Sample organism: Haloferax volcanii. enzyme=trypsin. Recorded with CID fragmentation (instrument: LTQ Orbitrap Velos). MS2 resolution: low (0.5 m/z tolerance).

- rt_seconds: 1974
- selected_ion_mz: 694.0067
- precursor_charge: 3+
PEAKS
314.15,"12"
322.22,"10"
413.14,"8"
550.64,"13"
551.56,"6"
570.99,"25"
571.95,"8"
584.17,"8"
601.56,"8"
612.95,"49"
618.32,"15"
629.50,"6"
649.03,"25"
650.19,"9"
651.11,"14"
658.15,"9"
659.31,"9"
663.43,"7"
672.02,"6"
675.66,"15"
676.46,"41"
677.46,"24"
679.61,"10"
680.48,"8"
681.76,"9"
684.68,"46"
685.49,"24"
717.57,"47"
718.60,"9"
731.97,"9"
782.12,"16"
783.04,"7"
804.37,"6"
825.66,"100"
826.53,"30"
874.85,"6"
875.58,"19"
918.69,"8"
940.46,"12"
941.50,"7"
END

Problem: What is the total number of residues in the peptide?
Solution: The peptide is 20 residues long.

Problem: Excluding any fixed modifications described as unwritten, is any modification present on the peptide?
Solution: Modified: yes (acetylation on the N-terminus).

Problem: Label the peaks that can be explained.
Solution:
| m/z | ion |
|---|---|
| 314.15 | b3-H2O |
| 413.14 | b4-H2O |
| 570.99 | y12++ |
| 612.95 | y18+++ |
| 618.32 | y6 |
| 649.03 | y13++ |
| 651.11 | y19+++ |
| 717.57 | y14++ |
| 731.97 | b14++ |
| 782.12 | y15++ |
| 804.37 | y8 |
| 825.66 | y16++ |
| 874.85 | y17++ |
| 875.58 | y9 |
| 918.69 | y18++ |
| 940.46 | b8 |
| 941.50 | b8 iso1 |

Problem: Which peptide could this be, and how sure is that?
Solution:
1. [Acetyl]-SDSVSEHRPPAAADSAATLR: secure